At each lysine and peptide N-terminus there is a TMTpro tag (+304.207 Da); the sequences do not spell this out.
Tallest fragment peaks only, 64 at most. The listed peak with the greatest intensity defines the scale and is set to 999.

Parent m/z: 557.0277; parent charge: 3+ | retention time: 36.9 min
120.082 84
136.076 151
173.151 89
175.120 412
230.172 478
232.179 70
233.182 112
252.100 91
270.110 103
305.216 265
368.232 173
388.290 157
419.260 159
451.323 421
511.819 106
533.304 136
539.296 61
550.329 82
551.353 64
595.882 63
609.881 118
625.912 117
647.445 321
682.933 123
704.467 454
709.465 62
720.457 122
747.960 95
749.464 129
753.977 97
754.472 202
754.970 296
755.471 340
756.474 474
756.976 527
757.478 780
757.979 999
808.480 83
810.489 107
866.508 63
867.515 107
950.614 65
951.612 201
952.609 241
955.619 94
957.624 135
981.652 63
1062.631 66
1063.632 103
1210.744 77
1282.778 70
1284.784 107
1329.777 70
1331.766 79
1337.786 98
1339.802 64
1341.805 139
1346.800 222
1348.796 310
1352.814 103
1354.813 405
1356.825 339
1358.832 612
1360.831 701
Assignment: NNKGPVK 0.90
Modified residues: only the fixed ones
Formula: C56[13C]21H132N14[15N]6O19
Precursor mass error: +6.5 ppm
From protein: Protein disulfide-isomerase A4 (Pdia4, P08003)
Location: 515-521
Taxon: Mus musculus
Precursor neutral mass: 1668.061 Da
Order not shown by the fragments: P5-V6
Peak annotations: {"tag ion": 305.22, "b1": 419.26, "y1": 451.32, "b4++": 511.82, "b2": 533.30, "p-NH3+++": 551.35, "b6++": 609.88, "y6++": 625.91, "y3": 647.45, "y4": 704.47}

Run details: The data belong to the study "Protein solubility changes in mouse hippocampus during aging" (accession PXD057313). The material is from Mus musculus. Protease for the digest: trypsin. MS/MS on Orbitrap Exploris 480, fragmentation by HCD.